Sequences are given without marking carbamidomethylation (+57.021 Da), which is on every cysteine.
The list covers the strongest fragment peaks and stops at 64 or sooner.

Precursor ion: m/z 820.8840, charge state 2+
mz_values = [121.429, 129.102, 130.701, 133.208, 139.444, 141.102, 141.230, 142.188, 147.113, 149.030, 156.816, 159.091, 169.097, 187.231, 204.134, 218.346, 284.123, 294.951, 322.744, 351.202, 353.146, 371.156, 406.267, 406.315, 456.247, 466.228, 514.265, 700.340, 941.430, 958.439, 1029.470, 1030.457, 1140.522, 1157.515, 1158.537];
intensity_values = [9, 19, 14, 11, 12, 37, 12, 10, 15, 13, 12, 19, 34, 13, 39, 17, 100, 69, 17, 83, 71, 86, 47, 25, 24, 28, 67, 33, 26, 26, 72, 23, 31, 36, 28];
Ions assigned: y1 +K = 147.113, y2 +G = 204.134, y3 +F = 351.202, y4 +Y = 514.265, y5 +W = 700.340, y7 +EE = 958.439, y8 +A = 1029.470, y9 +Q = 1157.515, b2 +PA = 169.097, b3 +D = 284.123, b4 +S = 371.156, b9 = 941.430, y1-H2O = 129.102, b4-H2O = 353.146, b5-H2O = 466.228, a2 = 141.102, imm W = 159.091
Rank 1: PADSIQAEEWYFGK
Conf.: near certain, 99%
Formula: C76H105N17O24
Monoisotopic mass: 1639.7518 Da
Share of listed intensity explained: 67%
Cleavages seen: 11 of 13
From protein: Tyrosine-protein kinase Yes (YES1, P07947)
Location: 149-162
Precursor neutral mass: 1639.753 Da
Stretches of unproven order: P1-A2

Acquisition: The sample under study is from Homo sapiens. Precursors were fragmented using HCD.